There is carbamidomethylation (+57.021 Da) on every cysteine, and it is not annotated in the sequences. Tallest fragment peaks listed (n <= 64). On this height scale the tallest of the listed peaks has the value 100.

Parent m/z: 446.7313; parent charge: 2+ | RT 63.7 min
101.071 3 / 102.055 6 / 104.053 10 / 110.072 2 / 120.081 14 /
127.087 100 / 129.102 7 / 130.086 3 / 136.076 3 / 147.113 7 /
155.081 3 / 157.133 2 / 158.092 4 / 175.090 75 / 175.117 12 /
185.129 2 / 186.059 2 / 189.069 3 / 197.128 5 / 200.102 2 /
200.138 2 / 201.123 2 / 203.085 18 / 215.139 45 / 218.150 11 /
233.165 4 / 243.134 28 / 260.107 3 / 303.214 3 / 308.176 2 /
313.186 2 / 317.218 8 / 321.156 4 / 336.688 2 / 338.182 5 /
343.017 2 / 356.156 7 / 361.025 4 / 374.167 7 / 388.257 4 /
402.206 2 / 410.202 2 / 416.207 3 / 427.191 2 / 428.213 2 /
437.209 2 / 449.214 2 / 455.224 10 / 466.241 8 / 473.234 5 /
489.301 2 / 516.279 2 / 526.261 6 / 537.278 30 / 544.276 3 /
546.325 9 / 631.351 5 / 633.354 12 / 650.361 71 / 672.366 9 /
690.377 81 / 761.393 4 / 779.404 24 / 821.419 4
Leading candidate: AMGSGTAVAK 99%
Mods: none
Calculated mass: 891.4484 Da
Error: -0.4 ppm
Explained intensity: 38%
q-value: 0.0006
Measured neutral mass: 891.448 Da
Assignments: y1 = 147.113, y2 = 218.150, y3 = 317.218, y4 = 388.257, y5 = 489.301, y6 = 546.325, y7 = 633.354, y8 = 690.377, y9 = 821.419, b2 = 203.085, b3 = 260.107, y1-H2O = 129.102, y1-NH3 = 130.086, y2-H2O = 200.138, y2-NH3 = 201.123, y7-H2O^2+ = 308.176, y8-H2O = 672.366, y8-H2O^2+ = 336.688, y9-H2O^2+ = 402.206, a2 = 175.090, imm. M = 104.053

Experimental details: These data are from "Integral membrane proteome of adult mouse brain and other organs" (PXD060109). Material from Mus musculus was analysed. Sample conditions: genotype: wild type; material: skeletal muscle; extract: integral membrane fraction (carbonate-extracted); time: adult. The protein sample was treated with trypsin for digestion.